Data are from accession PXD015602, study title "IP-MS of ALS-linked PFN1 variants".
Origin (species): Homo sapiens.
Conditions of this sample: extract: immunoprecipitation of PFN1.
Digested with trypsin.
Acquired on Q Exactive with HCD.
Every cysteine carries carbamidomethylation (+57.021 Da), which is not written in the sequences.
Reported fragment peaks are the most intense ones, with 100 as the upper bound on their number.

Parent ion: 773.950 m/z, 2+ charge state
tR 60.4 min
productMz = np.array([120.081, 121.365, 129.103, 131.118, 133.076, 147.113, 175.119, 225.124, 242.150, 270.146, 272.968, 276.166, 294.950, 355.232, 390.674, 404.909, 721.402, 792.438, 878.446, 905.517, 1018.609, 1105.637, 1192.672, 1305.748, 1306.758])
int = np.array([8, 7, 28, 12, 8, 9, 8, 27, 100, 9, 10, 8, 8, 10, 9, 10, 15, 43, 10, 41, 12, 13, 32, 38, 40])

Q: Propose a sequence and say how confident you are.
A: {"IQLSSLIAAFQVTR": "high"}

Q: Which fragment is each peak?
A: 120.081 F immonium, 175.119 y1, 225.124 b2-NH3, 242.150 b2, 276.166 y2, 355.232 b3, 721.402 y6, 792.438 y7, 905.517 y8, 1018.609 y9, 1105.637 y10, 1192.672 y11, 1305.748 y12, 1306.758 y12 13C

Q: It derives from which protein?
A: Replication factor C subunit 5 (RFC5, P40937), residues 320 to 333.

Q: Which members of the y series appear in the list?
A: y1, y2, y6, y7, y8, y9, y10, y11 and y12.